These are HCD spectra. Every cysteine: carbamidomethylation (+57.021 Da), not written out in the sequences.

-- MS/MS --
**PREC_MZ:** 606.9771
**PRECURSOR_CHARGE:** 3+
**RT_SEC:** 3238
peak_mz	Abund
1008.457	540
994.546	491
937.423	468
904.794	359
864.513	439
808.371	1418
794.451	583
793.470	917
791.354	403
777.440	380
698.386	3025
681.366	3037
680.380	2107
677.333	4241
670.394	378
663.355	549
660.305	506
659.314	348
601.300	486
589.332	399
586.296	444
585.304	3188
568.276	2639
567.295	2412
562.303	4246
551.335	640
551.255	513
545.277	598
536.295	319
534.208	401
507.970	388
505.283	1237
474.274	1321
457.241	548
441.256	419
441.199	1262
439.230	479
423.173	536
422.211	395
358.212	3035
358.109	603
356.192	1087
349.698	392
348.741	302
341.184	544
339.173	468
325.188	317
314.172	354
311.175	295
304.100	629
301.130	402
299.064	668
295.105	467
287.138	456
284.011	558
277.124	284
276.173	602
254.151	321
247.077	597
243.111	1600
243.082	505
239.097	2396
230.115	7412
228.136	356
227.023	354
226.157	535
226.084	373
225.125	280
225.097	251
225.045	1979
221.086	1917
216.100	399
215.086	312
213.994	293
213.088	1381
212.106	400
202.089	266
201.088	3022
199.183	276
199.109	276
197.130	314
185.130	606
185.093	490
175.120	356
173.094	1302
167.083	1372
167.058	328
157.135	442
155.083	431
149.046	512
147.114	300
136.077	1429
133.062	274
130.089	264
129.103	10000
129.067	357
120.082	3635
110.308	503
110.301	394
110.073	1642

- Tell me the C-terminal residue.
  That is asparagine (N).

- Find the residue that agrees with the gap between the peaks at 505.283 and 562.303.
  Observed difference: 57.020. Matching residue: glycine (G). Residue mass: 57.021.

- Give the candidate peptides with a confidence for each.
  QTINQLLAEMDGFKPN
Conf.: 99%

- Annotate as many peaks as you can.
    133.062 y(1) +N
  358.212 y(3) +KP
  505.283 y(4) +F
  562.303 y(5) +G
  677.333 y(6) +D
  339.173 y(6)++
  808.371 y(7) +M
  937.423 y(8) +E
  1008.457 y(9) +A
  230.115 b(2) +QT
  457.241 b(4) +IN
  585.304 b(5) +Q
  698.386 b(6) +L
  341.184 y(3)-NH3
  545.277 y(5)-NH3
  659.314 y(6)-H2O
  660.305 y(6)-NH3
  791.354 y(7)-NH3
  212.106 b(2)-H2O
  213.088 b(2)-NH3
  325.188 b(3)-H2O
  439.230 b(4)-H2O
  567.295 b(5)-H2O
  568.276 b(5)-NH3
  680.380 b(6)-H2O
  681.366 b(6)-NH3
  793.470 b(7)-H2O
  794.451 b(7)-NH3
  864.513 b(8)-H2O
  994.546 b(9)-NH3
  670.394 a(6)
  601.300 precursor-NH3+++
  157.135 internal-LA-CO
  173.094 internal-AE-CO
  185.130 internal-LA
  201.088 internal-AE
  226.157 internal-KP
  228.136 internal-IN
  243.111 internal-NQ
  247.077 internal-MD
  276.173 internal-FK
  304.100 internal-MDG
  314.172 internal-LAE
  120.082 imm F
  202.089 internal-AE iso1

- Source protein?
  ATP-dependent zinc metalloprotease YME1L1 (YME1L1, Q96TA2), residues 458 to 473.

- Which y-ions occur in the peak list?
  y1, y3, y4, y5, y6, y7, y8 and y9.

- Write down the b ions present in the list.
  b2, b4, b5 and b6.

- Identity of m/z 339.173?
  That peak, m/z 339.173, is y(6)++: the last 6 residues (DGFKPN), charge 2+.